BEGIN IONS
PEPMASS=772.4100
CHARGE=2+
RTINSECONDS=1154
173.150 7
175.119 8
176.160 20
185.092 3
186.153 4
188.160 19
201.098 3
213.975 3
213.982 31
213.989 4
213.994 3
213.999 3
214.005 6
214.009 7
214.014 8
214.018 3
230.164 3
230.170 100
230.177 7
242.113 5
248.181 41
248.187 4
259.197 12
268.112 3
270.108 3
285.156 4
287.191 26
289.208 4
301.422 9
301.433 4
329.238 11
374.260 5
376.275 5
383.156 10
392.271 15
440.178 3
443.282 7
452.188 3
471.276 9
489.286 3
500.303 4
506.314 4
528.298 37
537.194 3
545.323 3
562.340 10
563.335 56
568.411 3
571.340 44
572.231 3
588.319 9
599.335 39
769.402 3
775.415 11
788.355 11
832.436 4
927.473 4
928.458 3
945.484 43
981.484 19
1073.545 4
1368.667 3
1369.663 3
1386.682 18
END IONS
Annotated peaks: nothing assigned
Suggested sequence: unidentified
Observed mass: 1542.805 Da

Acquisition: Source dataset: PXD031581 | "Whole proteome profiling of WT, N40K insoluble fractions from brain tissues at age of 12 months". The sample was sourced from Mus musculus. Recorded for this sample: run type: fraction series; material: hippocampus; time: 12 months of age; extract: RIPA-insoluble fraction (8 M urea, 2% SDS); tmt mix: wild type and N40K transgenic; fraction: 32. Peptides were produced with trypsin as the protease. Tandem mass spectra were obtained on Q Exactive HF by means of HCD fragmentation.